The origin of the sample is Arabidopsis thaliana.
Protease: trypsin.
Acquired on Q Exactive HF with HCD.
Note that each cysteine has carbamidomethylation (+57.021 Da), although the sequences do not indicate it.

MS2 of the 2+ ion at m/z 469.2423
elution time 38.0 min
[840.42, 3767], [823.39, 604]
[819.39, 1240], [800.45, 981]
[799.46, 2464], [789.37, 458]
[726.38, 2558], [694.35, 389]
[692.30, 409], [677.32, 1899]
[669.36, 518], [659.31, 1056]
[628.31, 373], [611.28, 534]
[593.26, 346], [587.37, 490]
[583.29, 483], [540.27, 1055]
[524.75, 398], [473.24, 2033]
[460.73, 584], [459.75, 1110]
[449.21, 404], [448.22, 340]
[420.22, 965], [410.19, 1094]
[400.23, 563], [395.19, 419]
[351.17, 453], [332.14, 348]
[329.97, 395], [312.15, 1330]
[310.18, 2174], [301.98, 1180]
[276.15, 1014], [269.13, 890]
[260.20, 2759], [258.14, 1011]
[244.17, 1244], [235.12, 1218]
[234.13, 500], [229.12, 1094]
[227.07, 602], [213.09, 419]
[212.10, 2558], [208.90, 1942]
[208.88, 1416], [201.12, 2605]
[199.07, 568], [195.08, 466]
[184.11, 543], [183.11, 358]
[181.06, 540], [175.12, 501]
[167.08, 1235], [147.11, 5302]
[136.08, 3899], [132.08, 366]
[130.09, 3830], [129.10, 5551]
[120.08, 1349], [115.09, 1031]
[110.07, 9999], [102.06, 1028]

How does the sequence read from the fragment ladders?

The precursor is at m/z 469.2423, its charge is 2+, and its neutral mass is 936.470 Da.

Start at 19.018 (water plus a proton) and follow the y series from the C-terminus:
y1 147.11: +128.09 = K
y2 310.18: +163.07 = Y
y3 473.24: +163.06 = Y
y5 669.36: +196.12 = a gap (could be P + V, in either order)
y6 726.38: +57.02 = G
y7 840.42: +114.04 = N
Subtract the last y ion from the whole peptide (MH+): 97.06 = P

The b series is read from the N-terminus and starts from a proton (1.007):
b2 212.10: +211.09 = a gap (could be N + P, in either order)
b3 269.13: +57.03 = G
b 628.31: +359.18 = an unresolved gap
Subtracting water and the last b ion from MH+: 291.16 = a gap (could be K + Y, in either order)

These steps get as far as PNG{196.12}YYK, leaving the gaps open.

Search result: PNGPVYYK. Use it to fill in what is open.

Gap 196.12 -> PV (196.121)
The whole peptide comes to 936.471 Da, against 936.470 measured.

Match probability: 99%
What each peak is: 129.10 y1-H2O; 130.09 y1-NH3; 136.08 immonium Y; 147.11 y1; 184.11 a2; 195.08 b2-NH3; 212.10 b2; 269.13 b3; 310.18 y2; 448.22 b5-NH3; 460.73 precursor-NH3++; 473.24 y3; 611.28 b6-NH3; 628.31 b6; 669.36 y5; 726.38 y6; 823.39 y7-NH3; 840.42 y7